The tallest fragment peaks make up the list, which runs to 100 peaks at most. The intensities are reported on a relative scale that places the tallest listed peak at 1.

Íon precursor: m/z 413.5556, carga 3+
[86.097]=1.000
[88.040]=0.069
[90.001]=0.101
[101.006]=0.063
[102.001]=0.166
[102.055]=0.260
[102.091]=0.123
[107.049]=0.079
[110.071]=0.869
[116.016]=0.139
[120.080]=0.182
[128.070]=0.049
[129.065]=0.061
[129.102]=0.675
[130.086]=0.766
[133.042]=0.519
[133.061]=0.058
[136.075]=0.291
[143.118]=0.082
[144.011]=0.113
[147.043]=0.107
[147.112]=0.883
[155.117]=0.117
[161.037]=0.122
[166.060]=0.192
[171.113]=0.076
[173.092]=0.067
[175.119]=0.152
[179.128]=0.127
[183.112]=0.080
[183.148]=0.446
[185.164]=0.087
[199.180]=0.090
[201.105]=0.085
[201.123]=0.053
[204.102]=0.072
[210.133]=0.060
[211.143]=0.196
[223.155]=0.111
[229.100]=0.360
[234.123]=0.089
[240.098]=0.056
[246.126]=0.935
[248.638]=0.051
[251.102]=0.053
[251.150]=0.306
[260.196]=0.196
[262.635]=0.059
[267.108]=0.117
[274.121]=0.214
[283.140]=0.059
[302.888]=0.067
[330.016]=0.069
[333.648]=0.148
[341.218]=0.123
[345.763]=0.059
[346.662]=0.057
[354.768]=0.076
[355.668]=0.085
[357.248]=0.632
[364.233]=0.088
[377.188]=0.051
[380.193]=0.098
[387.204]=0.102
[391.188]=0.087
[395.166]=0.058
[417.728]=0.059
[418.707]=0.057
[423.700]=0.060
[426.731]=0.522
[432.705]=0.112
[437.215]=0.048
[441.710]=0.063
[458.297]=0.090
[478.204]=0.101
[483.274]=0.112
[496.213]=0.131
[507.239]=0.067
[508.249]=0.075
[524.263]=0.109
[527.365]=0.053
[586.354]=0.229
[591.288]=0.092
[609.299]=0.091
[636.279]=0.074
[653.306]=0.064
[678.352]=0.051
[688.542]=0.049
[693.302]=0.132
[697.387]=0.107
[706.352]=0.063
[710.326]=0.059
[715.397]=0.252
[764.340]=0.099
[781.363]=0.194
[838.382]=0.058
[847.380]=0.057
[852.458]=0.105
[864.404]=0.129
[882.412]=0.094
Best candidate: C[+57.0215]LIHEGATPIK
Reliability: 0.99
Not ruled out: none close
Precursor mass error: -3.2 ppm
Bonds covered: 9 of 10
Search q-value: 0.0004
Source protein: Basement membrane-specific heparan sulfate proteoglycan core protein (Hspg2, E9PZ16)
Position in protein: 3040-3050
Precursor neutral mass: 1237.645 Da
Stretches of unproven order: C1-L2
Fragment annotation: 86.097 imm L/I, 246.126 a2, 147.112 y1, 110.071 imm H, 130.086 y1-NH3, 129.102 y1-H2O, 357.248 y3, 426.731 y8 2+, 133.042 a1, 183.148 internal PI-CO, 251.150 internal IH, 102.055 imm E, 715.397 y7, 586.354 y6, 274.121 b2, 211.143 internal PI, 260.196 y2, 781.363 b7, 864.404 b8-H2O, 179.128 y3 2+, 267.108 internal HE, 432.705 b8-H2O 2+, 483.274 y9 2+, 223.155 internal IH-CO, 524.263 b4, 697.387 y7-H2O, 852.458 y8, 387.204 b3, 380.193 internal IHE, 882.412 b8, 458.297 y4, 364.233 internal LIH, 391.188 b7 2+, 355.668 b6 2+, 173.092 internal AT, 653.306 b5, 441.710 b8 2+, 129.065 internal GA, 262.635 b4 2+, 417.728 y8-H2O 2+, 710.326 b6, 395.166 internal HEGA, 346.662 b6-H2O 2+, 437.215 internal IHEG

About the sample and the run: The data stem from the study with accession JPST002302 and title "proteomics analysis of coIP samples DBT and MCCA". The sample comes from Mus musculus. Sample details: genotype: wild type; treatment: anti-DBT antibody pull-down. The protein sample was treated with trypsin for digestion. For these measurements the instrument was Q Exactive and fragmentation was done by HCD.